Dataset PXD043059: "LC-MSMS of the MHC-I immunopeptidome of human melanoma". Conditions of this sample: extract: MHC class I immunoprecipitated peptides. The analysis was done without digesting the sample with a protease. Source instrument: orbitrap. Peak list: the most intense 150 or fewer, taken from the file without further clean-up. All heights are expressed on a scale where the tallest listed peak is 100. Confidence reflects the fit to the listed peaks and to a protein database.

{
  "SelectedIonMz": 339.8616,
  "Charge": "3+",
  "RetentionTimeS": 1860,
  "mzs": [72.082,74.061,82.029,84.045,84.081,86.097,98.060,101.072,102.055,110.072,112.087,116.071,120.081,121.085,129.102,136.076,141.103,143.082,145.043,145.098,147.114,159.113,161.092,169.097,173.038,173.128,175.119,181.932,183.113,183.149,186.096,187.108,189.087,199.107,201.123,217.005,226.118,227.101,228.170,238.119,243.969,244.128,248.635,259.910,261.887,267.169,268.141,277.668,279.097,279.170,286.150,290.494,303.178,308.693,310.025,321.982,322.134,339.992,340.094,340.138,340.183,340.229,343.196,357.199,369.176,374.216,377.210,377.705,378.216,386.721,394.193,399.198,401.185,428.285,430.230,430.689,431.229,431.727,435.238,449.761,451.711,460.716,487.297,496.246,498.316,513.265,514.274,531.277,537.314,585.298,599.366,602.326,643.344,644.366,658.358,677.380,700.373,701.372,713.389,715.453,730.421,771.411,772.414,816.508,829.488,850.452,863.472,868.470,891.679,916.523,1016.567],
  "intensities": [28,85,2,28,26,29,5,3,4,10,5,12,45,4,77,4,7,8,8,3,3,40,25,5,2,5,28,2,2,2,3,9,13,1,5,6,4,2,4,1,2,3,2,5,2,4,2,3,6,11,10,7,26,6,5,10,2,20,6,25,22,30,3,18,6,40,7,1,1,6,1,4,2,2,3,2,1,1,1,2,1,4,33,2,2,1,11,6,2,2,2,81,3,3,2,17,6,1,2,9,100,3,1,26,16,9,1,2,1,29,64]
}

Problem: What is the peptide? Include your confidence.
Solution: TSVKDLAQR
Assignment confidence: near certain

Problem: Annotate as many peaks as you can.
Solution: V immonium 72.082, a1 74.061, Q-NH3 immonium 84.045, K-NH3 immonium 84.081, L/I immonium 86.097, Q immonium 101.072, R-NH3 immonium 112.087, int(SV-CO) 159.113, a2 161.092, int(SV-H2O) 169.097, y1 175.119, int(SV) 187.108, b2 189.087, int(VK) 228.170, int(KD) 244.128, y2-NH3 286.150, y2 303.178, int(VKD) 343.196, y6-NH3²⁺ 357.199, y3 374.216, int(SVKD) 430.230, int(SVKD) 13C 431.229, y8-H2O²⁺ 449.761, y4 487.297, b5-H2O 513.265, b5 531.277, y5-NH3 585.298, y5 602.326, b6 644.366, y6-NH3 713.389, y6 730.421, y7 829.488, y8 916.523